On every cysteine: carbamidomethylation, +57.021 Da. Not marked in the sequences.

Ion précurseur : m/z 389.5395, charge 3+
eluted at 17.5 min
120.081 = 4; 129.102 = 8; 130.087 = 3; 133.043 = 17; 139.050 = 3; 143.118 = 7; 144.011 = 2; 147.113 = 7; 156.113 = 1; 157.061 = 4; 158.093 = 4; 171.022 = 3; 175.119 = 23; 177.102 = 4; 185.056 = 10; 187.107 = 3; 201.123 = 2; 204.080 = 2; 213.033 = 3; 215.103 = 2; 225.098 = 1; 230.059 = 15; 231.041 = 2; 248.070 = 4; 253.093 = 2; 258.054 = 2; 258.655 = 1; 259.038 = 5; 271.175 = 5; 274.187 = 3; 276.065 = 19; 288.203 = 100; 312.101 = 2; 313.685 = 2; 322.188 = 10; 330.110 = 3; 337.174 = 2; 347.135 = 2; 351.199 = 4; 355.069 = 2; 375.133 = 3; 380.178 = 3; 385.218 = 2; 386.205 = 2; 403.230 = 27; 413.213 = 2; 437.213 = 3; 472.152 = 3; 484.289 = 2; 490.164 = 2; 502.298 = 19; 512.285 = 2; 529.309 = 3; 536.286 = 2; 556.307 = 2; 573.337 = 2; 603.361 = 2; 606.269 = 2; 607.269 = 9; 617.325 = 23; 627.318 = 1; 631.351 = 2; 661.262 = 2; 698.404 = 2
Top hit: DHKLHVDFR (confidence 90%)
Molecular formula: C52H79N17O14
Calculated monoisotopic mass: 1165.5992 Da
Precursor error: -2.2 ppm
Cleavages seen: 7 of 8
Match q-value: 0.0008
Protein match: Small ribosomal subunit protein mS40 (Mrps18b, Q99N84)
Position in protein: 108-116
Protein's organism: Mus musculus
Precursor neutral mass: 1165.597 Da
Order not shown by the fragments: K3-L4
Ions assigned: {"y1": 175.12, "y2": 322.19, "immonium F": 120.08, "y8+++": 351.20, "y1-NH3": 158.09, "y3": 437.21, "y4": 536.29, "b2": 253.09, "y5++": 337.17, "a2": 225.10}

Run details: Derived from Mus musculus. Sample conditions: material: liver; time: adult; extract: 80S ribosome (monosome) proteins. The protease here was trypsin. Acquisition details: instrument Orbitrap Fusion Lumos, fragmentation HCD.